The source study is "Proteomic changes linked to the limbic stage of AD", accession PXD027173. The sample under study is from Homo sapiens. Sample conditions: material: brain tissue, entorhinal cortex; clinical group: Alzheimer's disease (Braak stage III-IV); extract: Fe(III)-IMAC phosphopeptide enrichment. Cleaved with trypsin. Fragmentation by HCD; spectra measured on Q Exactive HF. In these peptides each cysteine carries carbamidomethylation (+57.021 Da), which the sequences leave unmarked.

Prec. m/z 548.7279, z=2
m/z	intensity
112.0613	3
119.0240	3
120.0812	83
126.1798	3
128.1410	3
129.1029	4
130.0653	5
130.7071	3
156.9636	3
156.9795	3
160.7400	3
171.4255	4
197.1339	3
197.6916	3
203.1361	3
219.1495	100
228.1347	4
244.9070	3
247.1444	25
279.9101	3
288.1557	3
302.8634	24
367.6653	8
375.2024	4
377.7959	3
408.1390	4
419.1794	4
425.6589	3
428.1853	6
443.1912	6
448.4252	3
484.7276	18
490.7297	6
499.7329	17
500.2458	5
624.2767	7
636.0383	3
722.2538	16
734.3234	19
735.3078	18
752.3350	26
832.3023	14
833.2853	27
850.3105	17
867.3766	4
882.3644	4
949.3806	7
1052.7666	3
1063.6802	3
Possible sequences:
#1 FVLS(ph)LDS(ph)R, probability 75%
Measured neutral mass: 1095.441 Da
Identified fragments:
112.0613	3	?
119.0240	3	?
120.0812	83	F immonium
126.1798	3	?
128.1410	3	?
129.1029	4	?
130.0653	5	?
130.7071	3	?
156.9636	3	?
156.9795	3	?
160.7400	3	?
171.4255	4	?
197.1339	3	?
197.6916	3	?
203.1361	3	?
219.1495	100	a2
228.1347	4	?
244.9070	3	?
247.1444	25	b2
279.9101	3	?
288.1557	3	?
302.8634	24	?
367.6653	8	?
375.2024	4	?
377.7959	3	?
408.1390	4	?
419.1794	4	?
425.6589	3	y6++
428.1853	6	?
443.1912	6	?
448.4252	3	?
484.7276	18	?
490.7297	6	?
499.7329	17	prec-H3PO4++
500.2458	5	?
624.2767	7	?
636.0383	3	?
722.2538	16	?
734.3234	19	?
735.3078	18	?
752.3350	26	y6-H3PO4
832.3023	14	y6-H2O
833.2853	27	y6-NH3
850.3105	17	y6
867.3766	4	?
882.3644	4	?
949.3806	7	y7
1052.7666	3	?
1063.6802	3	?